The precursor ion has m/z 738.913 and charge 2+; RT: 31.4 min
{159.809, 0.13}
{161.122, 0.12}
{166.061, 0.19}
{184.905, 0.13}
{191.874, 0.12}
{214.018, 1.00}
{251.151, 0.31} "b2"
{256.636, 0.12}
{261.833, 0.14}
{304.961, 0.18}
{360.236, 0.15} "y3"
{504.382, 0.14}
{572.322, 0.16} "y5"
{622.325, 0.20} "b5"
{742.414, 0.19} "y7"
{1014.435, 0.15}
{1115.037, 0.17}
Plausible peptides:
- LHEELLAVPDGRK | 0.90
Modified residues: none
Formula: C65H109N19O20
Theoretical neutral mass: 1475.8096 Da
Backbone bonds with an ion: 5 of 12
Source protein: Uncharacterized protein Rv0036c (Rv0036c, P9WM91)
Species: Mycobacterium tuberculosis
Order not shown by the fragments: L1-H2, E3-L5, A7-V8, P9-D10, G11-K13

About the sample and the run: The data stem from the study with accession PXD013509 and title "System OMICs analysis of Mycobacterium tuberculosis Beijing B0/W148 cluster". Sample from Mycobacterium tuberculosis. Enzyme: trypsin. Instrument for these spectra: Q Exactive.